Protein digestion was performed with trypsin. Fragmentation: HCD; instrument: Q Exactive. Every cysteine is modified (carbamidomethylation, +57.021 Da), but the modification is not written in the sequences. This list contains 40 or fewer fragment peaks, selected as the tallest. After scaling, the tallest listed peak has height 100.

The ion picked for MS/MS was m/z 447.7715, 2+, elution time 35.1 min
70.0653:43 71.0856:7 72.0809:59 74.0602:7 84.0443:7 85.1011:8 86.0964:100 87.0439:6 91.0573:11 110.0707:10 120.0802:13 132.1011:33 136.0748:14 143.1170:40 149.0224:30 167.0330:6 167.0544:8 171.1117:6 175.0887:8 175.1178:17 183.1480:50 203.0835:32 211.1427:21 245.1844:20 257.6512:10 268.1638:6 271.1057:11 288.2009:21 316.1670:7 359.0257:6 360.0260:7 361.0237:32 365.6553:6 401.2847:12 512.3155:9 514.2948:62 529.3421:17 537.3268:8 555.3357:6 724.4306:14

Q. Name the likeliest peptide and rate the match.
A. GIPLPELR
Confidence in the match: strong, 95%

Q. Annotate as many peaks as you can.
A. immonium P 70.07; immonium E-H2O 84.04; immonium L/I 86.10; a2 143.12; b2 171.11; y1 175.12; internal-IP-CO 183.15; internal-IP 211.14; y4²⁺ 257.65; b3 268.16; y2 288.20; y4 514.29; y6 724.43

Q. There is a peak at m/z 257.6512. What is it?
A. Ion: y4²⁺. m/z: 257.6512. Corresponds to the last 4 residues (PELR), charge 2+.

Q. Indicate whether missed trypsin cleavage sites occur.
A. Zero.

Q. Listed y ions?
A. y1, y2, y4 and y6.